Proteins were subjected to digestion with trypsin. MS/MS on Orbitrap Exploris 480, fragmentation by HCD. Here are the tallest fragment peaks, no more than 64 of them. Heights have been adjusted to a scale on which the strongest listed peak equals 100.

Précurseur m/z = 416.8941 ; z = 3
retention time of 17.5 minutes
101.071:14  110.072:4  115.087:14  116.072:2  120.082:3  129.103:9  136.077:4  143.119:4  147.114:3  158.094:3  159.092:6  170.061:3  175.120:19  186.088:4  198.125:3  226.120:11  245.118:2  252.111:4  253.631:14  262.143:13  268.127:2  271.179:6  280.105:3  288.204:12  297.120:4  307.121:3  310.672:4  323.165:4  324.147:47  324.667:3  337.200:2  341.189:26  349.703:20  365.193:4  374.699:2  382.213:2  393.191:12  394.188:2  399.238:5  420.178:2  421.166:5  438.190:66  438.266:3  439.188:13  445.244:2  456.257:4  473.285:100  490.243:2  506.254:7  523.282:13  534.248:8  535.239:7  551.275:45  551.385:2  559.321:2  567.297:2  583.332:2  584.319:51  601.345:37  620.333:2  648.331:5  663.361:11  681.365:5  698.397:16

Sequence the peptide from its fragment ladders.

The precursor ion at m/z 416.8941 carries charge 3+, so its neutral mass is 1247.660 Da.

y series, read from the C-terminus, beginning at water plus a proton (19.018):
y1 175.120: +156.102 = R
y2 288.204: +113.084 = L/I
y4 473.285: +185.081 = a gap that could be A + N, or G + Q
y5 601.345: +128.060 = Q
y6 698.397: +97.052 = P
Between the last y ion and the whole peptide (MH+): 550.27 = a stretch of undetermined residues

b-ion series, N-terminus onward, starting at 1.007 (a proton):
b2 324.147: +323.140 = a gap that could be H + W
b3 438.190: +114.043 = N
b4 551.275: +113.085 = L/I
b5 648.331: +97.056 = P

What the steps support is [323.140]NLPQ[185.081]LR; they leave the rest open. I and L are not distinguished.

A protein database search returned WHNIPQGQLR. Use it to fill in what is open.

323.140 Da is WH, whose residues add up to 323.138.
185.081 Da is GQ, whose residues add up to 185.080.
Peptide mass: 1247.652 Da (calculated).

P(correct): 99%
Peaks accounted for: y1 at 175.12, y2 at 288.20, y4 at 473.29, y5 at 601.35, y6 at 698.40, y6^2 at 349.70, b2 at 324.15, b3 at 438.19, b4 at 551.28, b5 at 648.33, b5^2 at 324.67, y1-17 at 158.09, y2-17 at 271.18, y3-17 at 399.24, y4-17 at 456.26, y5-17 at 584.32, y6-17 at 681.37, y6-17^2 at 341.19, y9-17^2 at 523.28, b3-18 at 420.18, b3-17 at 421.17, b4-17 at 534.25, a5 at 620.33, int QG at 186.09, int PQ-28 at 198.13, int PQ at 226.12, int HN at 252.11, int HNI at 365.19, imm(Q) at 101.07, imm(H) at 110.07, imm(W) at 159.09